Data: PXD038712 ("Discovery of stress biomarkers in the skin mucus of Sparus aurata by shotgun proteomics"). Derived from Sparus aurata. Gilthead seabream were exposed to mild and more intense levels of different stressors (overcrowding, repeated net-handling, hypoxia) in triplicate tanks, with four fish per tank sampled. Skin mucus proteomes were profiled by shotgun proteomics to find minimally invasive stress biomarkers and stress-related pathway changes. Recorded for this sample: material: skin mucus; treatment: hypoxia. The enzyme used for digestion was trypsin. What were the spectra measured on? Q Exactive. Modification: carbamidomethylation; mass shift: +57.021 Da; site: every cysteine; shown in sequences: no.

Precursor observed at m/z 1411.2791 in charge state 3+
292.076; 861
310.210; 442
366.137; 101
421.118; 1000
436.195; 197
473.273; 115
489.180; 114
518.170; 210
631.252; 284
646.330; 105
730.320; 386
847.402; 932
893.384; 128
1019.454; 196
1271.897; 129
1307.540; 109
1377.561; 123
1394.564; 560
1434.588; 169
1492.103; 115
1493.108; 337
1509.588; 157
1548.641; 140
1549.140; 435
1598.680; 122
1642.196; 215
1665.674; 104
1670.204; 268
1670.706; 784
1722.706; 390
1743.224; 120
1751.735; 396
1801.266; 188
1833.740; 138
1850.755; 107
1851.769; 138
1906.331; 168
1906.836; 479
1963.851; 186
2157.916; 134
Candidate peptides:
* CMEPIVYGSVLDNSMFCAGHLQGGVDSCQGDSGGPLTCR [very high, 99%]
Modifications: only the fixed ones
Chemical formula: C173H271N51O61S6
Precursor error: +3.8 ppm
Neutral mass: 4230.815 Da
Assignments:
b2	292.076
int(PIV)	310.210
b3	421.118
y3	436.195
int(PIVY)	473.273
b4	518.170
b5	631.252
y5	646.330
b6	730.320
y8	847.402
b7	893.384
y10	1019.454
y12	1307.540
y26^2	1377.561
y13	1394.564
y27^2	1434.588
y28^2	1492.103
y14	1509.588
y29^2	1548.641
y29^2 isotope	1549.140
y16	1665.674
y32^2	1670.204
y32^2 isotope	1670.706
y17	1722.706
y33-NH3^2	1743.224
y33^2	1751.735
y34^2	1801.266
y18-NH3	1833.740
y18	1850.755
y18 isotope	1851.769
y36^2	1906.331
y36^2 isotope	1906.836
y19	1963.851
y21	2157.916